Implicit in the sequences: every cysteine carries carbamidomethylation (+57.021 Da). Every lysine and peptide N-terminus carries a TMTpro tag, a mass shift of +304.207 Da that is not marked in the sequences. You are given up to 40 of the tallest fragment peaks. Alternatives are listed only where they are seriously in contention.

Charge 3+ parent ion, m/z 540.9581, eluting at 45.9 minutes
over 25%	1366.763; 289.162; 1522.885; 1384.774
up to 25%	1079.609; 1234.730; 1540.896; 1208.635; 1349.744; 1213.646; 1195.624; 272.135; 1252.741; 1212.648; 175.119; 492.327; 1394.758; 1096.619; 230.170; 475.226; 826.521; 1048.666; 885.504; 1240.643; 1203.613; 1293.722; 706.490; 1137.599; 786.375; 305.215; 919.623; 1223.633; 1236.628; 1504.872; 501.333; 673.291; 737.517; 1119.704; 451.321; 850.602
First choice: KLS(ph)EADNR (confidence 99%)
Chemical formula: C53[13C]14H116N15[15N]4O24P | Calculated monoisotopic mass: 1619.8529 Da | Precursor mass error: -0.3 ppm | Share of listed intensity explained: 25% | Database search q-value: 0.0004 | Species: Mus musculus
Peak assignments: 175.119: y1 | 289.162: y2 | 475.226: y4 | 737.517: b1 | 850.602: b2 | 272.135: y2-NH3 | 673.291: y6-H3PO4 | 786.375: y7-H3PO4 | 919.623: b3-H3PO4 | 1048.666: b4-H3PO4 | 1119.704: b5-H3PO4 | 1234.730: b6-H3PO4 | 305.215: tag ion

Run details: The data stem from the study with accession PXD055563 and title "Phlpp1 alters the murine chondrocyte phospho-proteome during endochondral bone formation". The sample comes from Mus musculus. The proteins were cleaved with trypsin. The instrument in this experiment was Orbitrap Fusion Lumos.